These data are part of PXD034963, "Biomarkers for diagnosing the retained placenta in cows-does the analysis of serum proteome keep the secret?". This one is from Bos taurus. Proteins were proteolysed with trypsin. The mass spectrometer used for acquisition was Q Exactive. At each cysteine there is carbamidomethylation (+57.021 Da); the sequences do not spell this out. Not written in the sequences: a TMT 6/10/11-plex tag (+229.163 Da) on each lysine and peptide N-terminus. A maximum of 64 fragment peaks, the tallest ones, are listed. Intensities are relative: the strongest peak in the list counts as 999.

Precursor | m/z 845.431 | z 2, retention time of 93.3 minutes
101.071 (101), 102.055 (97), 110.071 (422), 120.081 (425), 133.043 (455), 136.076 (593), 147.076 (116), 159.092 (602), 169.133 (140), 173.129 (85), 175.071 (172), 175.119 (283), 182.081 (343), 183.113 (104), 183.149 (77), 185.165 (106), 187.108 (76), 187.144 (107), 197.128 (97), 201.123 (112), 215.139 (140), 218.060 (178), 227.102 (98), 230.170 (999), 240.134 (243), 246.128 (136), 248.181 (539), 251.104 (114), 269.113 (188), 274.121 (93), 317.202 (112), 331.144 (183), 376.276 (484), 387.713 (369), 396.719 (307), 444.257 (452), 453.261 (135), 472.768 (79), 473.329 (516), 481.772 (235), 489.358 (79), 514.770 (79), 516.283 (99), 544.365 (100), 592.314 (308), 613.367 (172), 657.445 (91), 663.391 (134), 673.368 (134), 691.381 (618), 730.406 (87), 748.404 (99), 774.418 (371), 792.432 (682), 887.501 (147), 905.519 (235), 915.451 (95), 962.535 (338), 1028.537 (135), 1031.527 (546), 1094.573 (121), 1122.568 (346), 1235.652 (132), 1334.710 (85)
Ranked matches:
  SSSTVTLGCLVSSY | 0.99
Formula: C69[13C]4H121N16[15N]O26S
Monoisotopic mass: 1688.8494 Da
Share of listed intensity explained: 43%
Backbone bonds with an ion: 11 of 13
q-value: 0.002
Residues whose order the peaks leave open: S2-T4
Marked peaks: {"imm(C(cam))": 133.043, "imm(Y)": 136.076, "y1+": 182.081, "intact tag": 230.170, "y2-H2O+": 251.104, "y2+": 269.113, "b1+": 317.202, "internal LGC": 331.144, "b4+": 592.314, "a5+": 663.391, "b5-H2O+": 673.368, "b5+": 691.381, "b6-H2O+": 774.418, "b6+": 792.432, "b7-H2O+": 887.501, "b7+": 905.519, "b8+": 962.535, "a9+": 1094.573, "b9+": 1122.568, "b10+": 1235.652, "b11+": 1334.710}